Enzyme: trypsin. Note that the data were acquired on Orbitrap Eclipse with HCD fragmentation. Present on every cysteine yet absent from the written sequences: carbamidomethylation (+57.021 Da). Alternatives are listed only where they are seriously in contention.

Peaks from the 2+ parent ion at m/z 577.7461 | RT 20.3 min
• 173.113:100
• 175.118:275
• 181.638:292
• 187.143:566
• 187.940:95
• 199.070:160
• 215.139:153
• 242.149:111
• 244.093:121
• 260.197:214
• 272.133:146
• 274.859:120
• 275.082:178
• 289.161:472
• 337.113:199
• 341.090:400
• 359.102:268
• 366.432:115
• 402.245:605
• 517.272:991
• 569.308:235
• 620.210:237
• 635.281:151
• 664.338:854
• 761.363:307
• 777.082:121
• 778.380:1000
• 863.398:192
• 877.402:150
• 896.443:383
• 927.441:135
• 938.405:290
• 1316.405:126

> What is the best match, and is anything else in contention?
ESCNFDINR - 99%

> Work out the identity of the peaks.
y6 at 778.380; y4 at 517.272; y5 at 664.338; y3 at 402.245; y2 at 289.161; y6-NH3 at 761.363; y7 at 938.405; y1 at 175.118; b3-H2O at 359.102; b5-H2O at 620.210; int CN at 275.082; b2-H2O at 199.070; y2-NH3 at 272.133

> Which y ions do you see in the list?
y1, y2, y3, y4, y5, y6 and y7.

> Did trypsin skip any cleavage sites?
No missed sites.